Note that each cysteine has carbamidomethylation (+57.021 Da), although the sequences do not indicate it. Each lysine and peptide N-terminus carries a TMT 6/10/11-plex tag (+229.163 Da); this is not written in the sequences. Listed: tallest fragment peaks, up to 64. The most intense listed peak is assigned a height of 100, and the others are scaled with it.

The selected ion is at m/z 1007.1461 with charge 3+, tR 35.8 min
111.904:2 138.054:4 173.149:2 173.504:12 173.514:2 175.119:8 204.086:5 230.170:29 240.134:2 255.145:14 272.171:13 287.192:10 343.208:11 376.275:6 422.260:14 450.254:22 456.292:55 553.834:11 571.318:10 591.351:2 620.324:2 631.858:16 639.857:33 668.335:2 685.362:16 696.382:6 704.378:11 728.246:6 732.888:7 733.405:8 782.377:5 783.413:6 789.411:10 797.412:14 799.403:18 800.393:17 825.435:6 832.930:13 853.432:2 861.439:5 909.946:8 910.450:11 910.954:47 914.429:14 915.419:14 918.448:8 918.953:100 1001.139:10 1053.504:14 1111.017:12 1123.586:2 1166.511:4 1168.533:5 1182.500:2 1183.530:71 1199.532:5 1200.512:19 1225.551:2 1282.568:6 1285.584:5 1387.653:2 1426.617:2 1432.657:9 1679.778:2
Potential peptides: unknown

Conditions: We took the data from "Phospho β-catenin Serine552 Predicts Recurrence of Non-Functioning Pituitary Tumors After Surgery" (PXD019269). Source species: Homo sapiens. Conditions of this sample: material: pituitary tumour tissue; clinical group: non-functioning pituitary tumour; extract: TiO2 phosphopeptide enrichment; tmt channels: non-invasive/non-recurrent (126), invasive (127, 129), recurrent (130); fraction: bRPLC fraction 2. Peptides were produced with trypsin as the protease. MS/MS on LTQ Orbitrap, fragmentation by HCD.